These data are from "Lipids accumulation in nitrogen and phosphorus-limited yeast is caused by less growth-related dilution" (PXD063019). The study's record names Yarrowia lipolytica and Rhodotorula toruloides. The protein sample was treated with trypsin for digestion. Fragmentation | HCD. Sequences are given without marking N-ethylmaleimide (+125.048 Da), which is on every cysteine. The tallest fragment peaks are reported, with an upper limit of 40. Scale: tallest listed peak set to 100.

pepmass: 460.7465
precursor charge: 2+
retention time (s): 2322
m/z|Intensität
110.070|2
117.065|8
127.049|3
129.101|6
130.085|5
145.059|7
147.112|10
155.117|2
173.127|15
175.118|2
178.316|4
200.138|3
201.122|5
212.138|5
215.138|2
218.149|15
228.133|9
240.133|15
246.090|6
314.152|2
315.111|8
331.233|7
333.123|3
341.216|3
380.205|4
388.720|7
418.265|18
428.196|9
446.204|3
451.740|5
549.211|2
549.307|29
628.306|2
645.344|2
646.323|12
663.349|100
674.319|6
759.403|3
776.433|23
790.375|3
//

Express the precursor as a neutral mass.
919.478 Da, from (m/z − 1.00728) × 2.

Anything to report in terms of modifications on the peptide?
No modification to report.

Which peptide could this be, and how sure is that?
GSINMSIAK
How sure: 0.99

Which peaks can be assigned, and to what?
117.07 is a2, 127.05 is b2-H2O, 129.10 is y1-H2O, 130.09 is y1-NH3, 145.06 is b2, 147.11 is y1, 200.14 is y2-H2O, 201.12 is y2-NH3, 218.15 is y2, 228.13 is internal-IN, 240.13 is b3-H2O, 246.09 is internal-NM, 315.11 is internal-NMS-H2O, 331.23 is y3, 333.12 is internal-NMS, 380.21 is y7-NH3^2, 388.72 is y7^2, 418.27 is y4, 446.20 is internal-SINM, 451.74 is prec-H2O^2, 549.31 is y5, 645.34 is y6-H2O, 646.32 is y6-NH3, 663.35 is y6, 759.40 is y7-NH3, 776.43 is y7

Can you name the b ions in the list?
b2.

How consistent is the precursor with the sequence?
Computed m/z 460.7471, giving -1.4 ppm error.

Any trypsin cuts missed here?
No.